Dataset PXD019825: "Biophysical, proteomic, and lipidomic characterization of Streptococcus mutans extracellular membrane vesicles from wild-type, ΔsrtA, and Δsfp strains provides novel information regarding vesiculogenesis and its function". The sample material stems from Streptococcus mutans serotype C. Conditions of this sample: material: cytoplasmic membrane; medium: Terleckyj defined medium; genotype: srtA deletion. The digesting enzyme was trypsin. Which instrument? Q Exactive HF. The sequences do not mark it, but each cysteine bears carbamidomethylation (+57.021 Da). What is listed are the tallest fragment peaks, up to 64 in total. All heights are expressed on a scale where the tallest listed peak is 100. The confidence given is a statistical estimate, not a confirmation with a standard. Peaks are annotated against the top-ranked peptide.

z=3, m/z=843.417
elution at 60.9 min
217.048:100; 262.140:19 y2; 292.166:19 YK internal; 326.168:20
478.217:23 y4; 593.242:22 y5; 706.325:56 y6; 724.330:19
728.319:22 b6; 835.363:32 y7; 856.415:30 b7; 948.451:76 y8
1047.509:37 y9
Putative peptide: SAYKDYKPEVTAQVIQ[+0.9840]LDSEDK
Posterior probability: 90%
Intensity explained: 71%
Protein: Foldase protein PrsA (prsA, Q8CVC6)
Neutral mass: 2527.229 Da
Order taken from the database: S1-Y6, P8-Q13, S19-E20, D21-K22